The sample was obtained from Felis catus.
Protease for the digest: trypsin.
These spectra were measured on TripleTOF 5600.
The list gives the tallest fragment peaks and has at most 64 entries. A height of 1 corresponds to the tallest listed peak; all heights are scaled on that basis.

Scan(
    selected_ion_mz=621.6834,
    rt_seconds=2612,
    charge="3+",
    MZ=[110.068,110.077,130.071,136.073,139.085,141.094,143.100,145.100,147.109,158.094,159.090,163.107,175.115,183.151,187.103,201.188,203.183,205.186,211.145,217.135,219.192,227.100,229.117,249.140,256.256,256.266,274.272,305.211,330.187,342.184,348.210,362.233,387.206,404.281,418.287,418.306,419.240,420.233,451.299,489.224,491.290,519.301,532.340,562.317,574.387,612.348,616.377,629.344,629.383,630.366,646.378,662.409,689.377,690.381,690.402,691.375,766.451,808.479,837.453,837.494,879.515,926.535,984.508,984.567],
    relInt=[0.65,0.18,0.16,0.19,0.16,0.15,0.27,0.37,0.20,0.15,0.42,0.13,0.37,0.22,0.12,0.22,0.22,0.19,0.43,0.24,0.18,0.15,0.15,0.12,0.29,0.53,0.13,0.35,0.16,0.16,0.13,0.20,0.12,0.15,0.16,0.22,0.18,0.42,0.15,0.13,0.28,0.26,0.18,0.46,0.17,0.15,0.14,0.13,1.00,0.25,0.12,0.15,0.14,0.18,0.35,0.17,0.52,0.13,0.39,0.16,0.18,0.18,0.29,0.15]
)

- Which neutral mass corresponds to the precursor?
  By the relation M = (m/z − 1.00728) × 3, M is 1862.028 Da.

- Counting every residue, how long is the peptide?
  12 residues long.

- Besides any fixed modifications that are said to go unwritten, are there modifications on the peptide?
  Modified: yes (an iTRAQ 8-plex tag on the N-terminus).

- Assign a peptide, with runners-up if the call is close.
  [+304.2054]-WAQFFIHPLMIR
P(correct): 0.99

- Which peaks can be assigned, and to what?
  {"y1": 175.115, "y3": 419.240, "y5": 629.383, "y6": 766.451, "y7": 879.515, "b1": 491.290, "b2": 562.317, "b3": 690.381, "b4": 837.453, "b5": 984.508, "y1-NH3": 158.094, "y5-NH3": 612.348, "internal-PLM": 342.184, "Imm-H": 110.068, "Imm-W": 159.090, "whole tag": 305.211}

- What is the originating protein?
  Nardilysin convertase (NRDC, A0ABI7Y192), residues 365 to 376.